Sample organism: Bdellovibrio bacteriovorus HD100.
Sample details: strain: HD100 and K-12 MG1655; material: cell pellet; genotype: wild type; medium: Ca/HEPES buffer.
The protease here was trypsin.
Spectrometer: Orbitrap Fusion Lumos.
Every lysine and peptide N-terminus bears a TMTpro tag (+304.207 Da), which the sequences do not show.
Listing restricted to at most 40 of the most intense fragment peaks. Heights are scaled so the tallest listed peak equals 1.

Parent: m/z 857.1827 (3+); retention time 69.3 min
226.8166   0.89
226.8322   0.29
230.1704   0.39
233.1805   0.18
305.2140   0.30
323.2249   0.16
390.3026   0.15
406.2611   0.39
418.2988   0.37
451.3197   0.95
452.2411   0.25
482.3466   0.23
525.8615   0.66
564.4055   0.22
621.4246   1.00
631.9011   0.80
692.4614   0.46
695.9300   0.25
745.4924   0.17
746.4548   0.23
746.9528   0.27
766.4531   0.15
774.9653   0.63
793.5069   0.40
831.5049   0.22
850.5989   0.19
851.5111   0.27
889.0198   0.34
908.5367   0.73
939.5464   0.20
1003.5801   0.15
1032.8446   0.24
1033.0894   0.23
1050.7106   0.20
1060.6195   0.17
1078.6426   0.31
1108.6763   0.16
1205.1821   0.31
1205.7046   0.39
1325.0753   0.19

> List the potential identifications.
- IKISPDQTGIDTAGIK (99%)

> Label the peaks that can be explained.
tag ion	305.2140
a1	390.3026
b1	418.2988
y1	451.3197
b3 2+	482.3466
b4 2+	525.8615
y2	564.4055
y3	621.4246
b6 2+	631.9011
y4	692.4614
b7 2+	695.9300
b8 2+	746.4548
b8 2+ 13C	746.9528
b9-NH3 2+	766.4531
b9 2+	774.9653
y5	793.5069
b10 2+	831.5049
b2	850.5989
precursor-NH3 3+	851.5111
b11 2+	889.0198
y6	908.5367
b12 2+	939.5464
b14 2+	1003.5801
b4	1050.7106
y8	1078.6426

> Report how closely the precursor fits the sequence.
theoretical_mz=857.1842; error=-1.8 ppm.

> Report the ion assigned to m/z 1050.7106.
The identity of the m/z 1050.7106 peak is b4: the first 4 residues (IKIS), charge 1+.

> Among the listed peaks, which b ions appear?
b1, b2, b3, b4, b6, b7, b8, b9, b10, b11, b12 and b14.